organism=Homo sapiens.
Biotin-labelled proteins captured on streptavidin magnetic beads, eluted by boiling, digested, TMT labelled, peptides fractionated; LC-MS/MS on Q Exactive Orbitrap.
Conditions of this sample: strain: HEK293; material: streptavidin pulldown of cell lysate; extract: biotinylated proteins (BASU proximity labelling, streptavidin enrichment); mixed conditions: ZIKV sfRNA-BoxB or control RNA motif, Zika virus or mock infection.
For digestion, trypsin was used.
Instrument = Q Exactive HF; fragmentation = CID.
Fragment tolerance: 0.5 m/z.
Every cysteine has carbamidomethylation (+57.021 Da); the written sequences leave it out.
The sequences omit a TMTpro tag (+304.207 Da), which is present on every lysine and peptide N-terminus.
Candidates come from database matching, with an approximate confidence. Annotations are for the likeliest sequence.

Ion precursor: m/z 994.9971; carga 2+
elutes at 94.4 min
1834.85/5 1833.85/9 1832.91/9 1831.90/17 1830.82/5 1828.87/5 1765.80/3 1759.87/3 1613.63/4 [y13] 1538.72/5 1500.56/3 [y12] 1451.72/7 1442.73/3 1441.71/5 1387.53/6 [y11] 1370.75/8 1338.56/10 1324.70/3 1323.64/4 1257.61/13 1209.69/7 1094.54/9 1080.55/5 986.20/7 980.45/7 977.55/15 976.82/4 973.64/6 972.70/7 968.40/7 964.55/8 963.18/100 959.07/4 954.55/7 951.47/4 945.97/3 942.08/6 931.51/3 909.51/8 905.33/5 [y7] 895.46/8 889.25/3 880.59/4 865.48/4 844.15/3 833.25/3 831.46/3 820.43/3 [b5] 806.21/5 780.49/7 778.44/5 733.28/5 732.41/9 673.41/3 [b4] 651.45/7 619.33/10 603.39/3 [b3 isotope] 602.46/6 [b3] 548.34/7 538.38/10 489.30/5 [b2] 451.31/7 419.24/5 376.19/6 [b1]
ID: ALLAM[+15.9949]YTNQAEQCR
Probability: 0.90
PTMs: oxidation on M5; Formula: C77[13C]7H138N22[15N]2O27S2; Monoisotopic mass: 1987.9780 Da; Explained intensity: 9%; Cleavages seen: 6 of 13; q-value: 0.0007; Protein match: Signal recognition particle subunit SRP72 (SRP72, O76094); Species: Homo sapiens; Neutral mass: 1987.980 Da